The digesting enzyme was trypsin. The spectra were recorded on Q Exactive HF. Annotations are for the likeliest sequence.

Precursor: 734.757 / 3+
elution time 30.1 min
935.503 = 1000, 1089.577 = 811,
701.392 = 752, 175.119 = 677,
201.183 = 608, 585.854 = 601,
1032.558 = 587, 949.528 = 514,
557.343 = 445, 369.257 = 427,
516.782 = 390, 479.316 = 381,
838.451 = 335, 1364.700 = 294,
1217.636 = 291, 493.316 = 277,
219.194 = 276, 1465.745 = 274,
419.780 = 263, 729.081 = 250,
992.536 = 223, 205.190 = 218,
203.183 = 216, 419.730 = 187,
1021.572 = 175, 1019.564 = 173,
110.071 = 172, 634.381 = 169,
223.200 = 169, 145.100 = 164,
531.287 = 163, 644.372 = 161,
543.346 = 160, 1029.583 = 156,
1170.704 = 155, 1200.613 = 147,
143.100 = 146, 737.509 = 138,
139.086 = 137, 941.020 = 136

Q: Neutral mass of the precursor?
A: (m/z − 1.00728) × 3 = 2201.249 Da.

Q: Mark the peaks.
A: [(175.119, "y1"), (531.287, "y4"), (644.372, "y5"), (701.392, "y6"), (838.451, "y7"), (419.730, "y7 2+"), (935.503, "y8"), (1032.558, "y9"), (516.782, "y9 2+"), (1089.577, "y10"), (1217.636, "y11"), (1364.700, "y12"), (1465.745, "y13"), (737.509, "b1"), (369.257, "b1 2+"), (419.780, "b2 2+"), (493.316, "b3 2+"), (557.343, "b4 2+"), (1170.704, "b5"), (585.854, "b5 2+"), (634.381, "b6 2+"), (1200.613, "y11-NH3"), (729.081, "p-NH3 3+"), (110.071, "Imm-H")]

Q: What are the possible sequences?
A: (itraq8)-K(itraq8)TFQGPPHGIQVER
Conf.: 0.99